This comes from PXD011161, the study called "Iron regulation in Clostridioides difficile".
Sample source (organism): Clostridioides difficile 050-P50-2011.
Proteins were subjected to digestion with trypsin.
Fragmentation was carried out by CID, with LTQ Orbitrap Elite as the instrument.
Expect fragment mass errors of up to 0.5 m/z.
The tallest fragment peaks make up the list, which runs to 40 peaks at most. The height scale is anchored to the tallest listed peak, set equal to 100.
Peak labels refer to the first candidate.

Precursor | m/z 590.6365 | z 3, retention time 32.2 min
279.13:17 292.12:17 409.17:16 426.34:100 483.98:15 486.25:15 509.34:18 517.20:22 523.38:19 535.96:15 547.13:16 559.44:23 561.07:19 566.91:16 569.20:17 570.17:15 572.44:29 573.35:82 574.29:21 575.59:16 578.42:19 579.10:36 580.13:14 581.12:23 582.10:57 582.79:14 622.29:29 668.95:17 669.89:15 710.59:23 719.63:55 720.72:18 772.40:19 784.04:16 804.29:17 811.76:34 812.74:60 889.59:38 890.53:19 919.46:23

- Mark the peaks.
  m/z 426.34: y8^2
m/z 483.98: y9^2
m/z 569.20: y5
m/z 668.95: y12^2
m/z 719.63: y13^2
m/z 804.29: b7
m/z 811.76: y15^2
m/z 812.74: b15^2
m/z 919.46: b8

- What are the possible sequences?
  FGQTVRDDGPQTHLAK
Posterior probability: 0.99

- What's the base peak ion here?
  The peak at m/z 426.34 comes from y8^2, that is, the last 8 residues (GPQTHLAK), charge 2+.

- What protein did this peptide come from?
  Phospho-N-acetylmuramoyl-pentapeptide-transferase (mraY, Q182Y8), residues 35 to 50.